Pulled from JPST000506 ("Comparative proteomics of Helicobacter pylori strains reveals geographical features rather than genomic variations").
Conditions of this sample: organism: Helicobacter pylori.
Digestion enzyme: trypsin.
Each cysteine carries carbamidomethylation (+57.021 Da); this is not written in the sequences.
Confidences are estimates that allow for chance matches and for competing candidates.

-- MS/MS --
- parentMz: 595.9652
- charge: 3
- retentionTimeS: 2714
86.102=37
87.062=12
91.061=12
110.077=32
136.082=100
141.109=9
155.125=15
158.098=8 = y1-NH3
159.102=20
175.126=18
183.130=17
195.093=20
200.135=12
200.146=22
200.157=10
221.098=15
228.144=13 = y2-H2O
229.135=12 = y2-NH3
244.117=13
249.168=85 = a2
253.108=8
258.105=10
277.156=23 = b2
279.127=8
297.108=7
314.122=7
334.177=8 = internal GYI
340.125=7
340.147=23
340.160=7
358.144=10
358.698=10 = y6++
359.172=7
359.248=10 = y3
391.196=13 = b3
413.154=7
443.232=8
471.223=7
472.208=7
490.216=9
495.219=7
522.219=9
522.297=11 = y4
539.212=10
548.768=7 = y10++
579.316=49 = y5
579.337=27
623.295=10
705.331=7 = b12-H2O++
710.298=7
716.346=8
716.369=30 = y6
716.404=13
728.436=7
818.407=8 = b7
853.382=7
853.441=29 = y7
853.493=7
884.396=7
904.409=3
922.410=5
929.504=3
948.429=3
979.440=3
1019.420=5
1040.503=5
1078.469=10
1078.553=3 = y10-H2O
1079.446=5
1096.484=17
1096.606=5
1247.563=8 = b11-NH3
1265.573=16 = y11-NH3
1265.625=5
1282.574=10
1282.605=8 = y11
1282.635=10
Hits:
- YINIWGADHHGYIAR (confidence 0.99)
Formula: C83H116N24O21 | Calculated mass: 1784.8747 Da | Organism: Helicobacter pylori | Residues the ladder does not order: Y1-I2, G6-A7, I13-R15